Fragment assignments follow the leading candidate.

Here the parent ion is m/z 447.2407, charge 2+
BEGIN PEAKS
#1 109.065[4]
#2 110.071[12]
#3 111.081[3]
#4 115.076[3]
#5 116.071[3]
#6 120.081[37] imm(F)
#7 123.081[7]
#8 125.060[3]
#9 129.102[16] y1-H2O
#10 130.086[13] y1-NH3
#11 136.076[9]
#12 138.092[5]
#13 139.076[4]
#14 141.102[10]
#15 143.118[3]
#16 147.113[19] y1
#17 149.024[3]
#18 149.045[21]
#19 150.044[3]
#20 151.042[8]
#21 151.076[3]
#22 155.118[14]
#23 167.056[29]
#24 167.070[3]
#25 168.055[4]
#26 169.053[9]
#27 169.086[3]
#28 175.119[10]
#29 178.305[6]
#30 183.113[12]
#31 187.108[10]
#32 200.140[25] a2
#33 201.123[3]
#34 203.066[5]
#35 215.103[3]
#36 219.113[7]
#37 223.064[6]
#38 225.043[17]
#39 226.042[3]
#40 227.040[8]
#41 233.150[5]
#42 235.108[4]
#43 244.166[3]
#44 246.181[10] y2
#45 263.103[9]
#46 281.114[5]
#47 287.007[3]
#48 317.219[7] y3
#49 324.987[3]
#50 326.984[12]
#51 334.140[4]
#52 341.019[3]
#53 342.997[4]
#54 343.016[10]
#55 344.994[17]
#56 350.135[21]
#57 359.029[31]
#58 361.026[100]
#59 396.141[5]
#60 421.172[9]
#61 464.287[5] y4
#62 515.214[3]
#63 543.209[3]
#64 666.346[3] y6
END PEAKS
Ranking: {"NLSDFAVK": "firm"}
PTMs: none
Elemental formula: C40H64N10O13
Theoretical neutral mass: 892.4654 Da
Cleavages seen: 5 of 7
Protein: Uncharacterized protein (O3P69_000074, A0AAW0UU91)
Protein's organism: Scylla paramamosain
Neutral mass: 892.467 Da
Residues whose order the peaks leave open: N1-L2, S3-D4

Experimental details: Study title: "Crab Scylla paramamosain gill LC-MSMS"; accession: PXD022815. Taxonomy: Scylla paramamosain. The proteins were cleaved with trypsin. Instrument: Orbitrap Fusion Lumos, HCD.